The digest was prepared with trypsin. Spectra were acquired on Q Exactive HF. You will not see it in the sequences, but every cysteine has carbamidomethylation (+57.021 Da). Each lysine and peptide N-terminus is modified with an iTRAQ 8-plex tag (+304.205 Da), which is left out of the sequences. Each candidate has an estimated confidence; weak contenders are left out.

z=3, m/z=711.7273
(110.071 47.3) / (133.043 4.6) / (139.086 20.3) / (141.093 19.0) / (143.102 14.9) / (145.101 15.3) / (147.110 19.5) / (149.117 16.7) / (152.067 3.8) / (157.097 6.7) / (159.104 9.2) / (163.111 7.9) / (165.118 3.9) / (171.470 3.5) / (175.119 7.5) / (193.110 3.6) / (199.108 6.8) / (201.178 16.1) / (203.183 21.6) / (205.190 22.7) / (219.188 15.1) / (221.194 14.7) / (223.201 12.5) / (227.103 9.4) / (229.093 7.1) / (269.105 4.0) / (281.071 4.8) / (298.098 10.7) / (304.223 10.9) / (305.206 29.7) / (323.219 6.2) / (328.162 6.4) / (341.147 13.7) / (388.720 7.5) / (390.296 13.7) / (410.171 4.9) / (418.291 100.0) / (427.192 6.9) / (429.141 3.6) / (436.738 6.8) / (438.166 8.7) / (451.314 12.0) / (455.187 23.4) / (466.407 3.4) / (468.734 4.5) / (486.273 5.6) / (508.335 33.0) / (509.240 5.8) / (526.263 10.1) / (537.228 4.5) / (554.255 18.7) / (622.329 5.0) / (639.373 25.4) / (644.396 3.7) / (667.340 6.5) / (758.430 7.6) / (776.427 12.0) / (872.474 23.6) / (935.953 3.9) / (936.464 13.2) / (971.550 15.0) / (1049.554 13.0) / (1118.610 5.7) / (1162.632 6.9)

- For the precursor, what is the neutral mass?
  Subtract 1.00728 from the m/z and multiply the result by 3: 2132.160 Da.

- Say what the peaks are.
  451.314: y1
508.335: y2
639.373: y3
776.427: y4
388.720: y4^2
936.464: y5
468.734: y5^2
1049.554: y6
1162.632: y7
418.291: b1
644.396: b3
758.430: b4
872.474: b5
971.550: b6
390.296: a1
199.108: internal-PE-28
227.103: internal-PE
229.093: internal-NN
269.105: internal-HM
455.187: internal-PENN
486.273: internal-VIIC
554.255: internal-PENNV
667.340: internal-PENNVI
110.071: immonium H
133.043: immonium C(cam)

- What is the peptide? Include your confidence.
  IPENNVIICHMGK (confidence 99%)

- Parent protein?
  Complement factor H (CFH, A0A452FF76), residues 915 to 927.

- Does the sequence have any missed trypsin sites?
  None.

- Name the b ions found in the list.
  b1, b3, b4, b5 and b6.